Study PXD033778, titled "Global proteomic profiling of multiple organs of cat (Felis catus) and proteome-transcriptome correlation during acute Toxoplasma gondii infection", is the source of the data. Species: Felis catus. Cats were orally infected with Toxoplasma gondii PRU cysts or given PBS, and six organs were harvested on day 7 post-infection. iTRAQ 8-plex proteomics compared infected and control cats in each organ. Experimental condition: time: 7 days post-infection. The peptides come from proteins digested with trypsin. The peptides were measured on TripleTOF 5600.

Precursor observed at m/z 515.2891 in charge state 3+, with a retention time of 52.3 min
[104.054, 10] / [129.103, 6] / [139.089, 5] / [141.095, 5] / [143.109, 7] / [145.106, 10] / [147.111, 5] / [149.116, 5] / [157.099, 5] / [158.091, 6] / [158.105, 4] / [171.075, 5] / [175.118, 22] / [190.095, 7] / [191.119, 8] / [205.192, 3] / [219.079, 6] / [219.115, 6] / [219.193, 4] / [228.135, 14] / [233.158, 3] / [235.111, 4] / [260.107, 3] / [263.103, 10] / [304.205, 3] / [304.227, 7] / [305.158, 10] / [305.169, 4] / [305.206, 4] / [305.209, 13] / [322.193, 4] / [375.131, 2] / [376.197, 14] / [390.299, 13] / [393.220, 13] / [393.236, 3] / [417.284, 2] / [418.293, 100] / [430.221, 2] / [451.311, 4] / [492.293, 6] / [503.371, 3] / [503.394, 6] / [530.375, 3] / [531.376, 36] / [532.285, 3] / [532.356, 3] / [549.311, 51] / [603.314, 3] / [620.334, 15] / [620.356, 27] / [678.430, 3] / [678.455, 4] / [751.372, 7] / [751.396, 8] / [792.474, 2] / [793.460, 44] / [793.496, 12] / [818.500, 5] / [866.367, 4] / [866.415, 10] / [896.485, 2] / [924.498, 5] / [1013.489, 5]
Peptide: [+304.2054]-LLFDMAGVAFR (confident, 99%)
Formula: C65[13C]7H114N17[15N]O17S; Monoisotopic mass: 1542.8535 Da; Error: -5.2 ppm; Explained intensity: 62%; Cleavages seen: 10 of 10; Protein match: dCMP deaminase (DCTD, A0ABI7WZC6); Protein positions: 458-468; Taxon: Felis catus; Measured neutral mass: 1542.845 Da
Fragment ions:
* 104.054 = Imm-M
* 158.091 = y1-NH3
* 175.118 = y1
* 228.135 = int AGV
* 260.107 = int MAG
* 263.103 = int FD
* 305.158 = y2-NH3
* 305.209 = cleaved tag
* 322.193 = y2
* 375.131 = int DMAG
* 376.197 = y7(2+)
* 390.299 = a1
* 393.220 = y3
* 418.293 = b1
* 492.293 = y4
* 503.394 = a2
* 531.376 = b2
* 532.285 = y5-NH3
* 549.311 = y5
* 603.314 = y6-NH3
* 620.356 = y6
* 678.455 = b3
* 751.396 = y7
* 866.415 = y8
* 1013.489 = y9